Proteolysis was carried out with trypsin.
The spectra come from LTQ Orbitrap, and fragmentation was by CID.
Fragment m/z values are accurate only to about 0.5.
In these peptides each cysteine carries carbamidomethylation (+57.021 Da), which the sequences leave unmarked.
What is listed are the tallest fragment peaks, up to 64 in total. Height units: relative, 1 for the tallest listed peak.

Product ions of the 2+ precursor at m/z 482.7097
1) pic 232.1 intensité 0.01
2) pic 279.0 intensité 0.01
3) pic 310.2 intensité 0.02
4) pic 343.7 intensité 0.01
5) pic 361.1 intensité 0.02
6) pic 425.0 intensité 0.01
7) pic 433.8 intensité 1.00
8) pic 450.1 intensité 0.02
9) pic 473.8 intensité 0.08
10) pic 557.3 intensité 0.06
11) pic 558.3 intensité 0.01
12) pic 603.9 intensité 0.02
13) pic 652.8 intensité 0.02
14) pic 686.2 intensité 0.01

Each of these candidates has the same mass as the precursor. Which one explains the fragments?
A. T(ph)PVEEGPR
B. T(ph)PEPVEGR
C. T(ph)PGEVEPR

Which one? B, T(ph)PEPVEGR.

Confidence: 0.99
Labelled peaks: 433.8 = prec-H3PO4++, 473.8 = prec-H2O++, 557.3 = y5, 361.1 = y3, 310.2 = b3-H3PO4, 232.1 = y2, 558.3 = y5 isotope, 279.0 = b2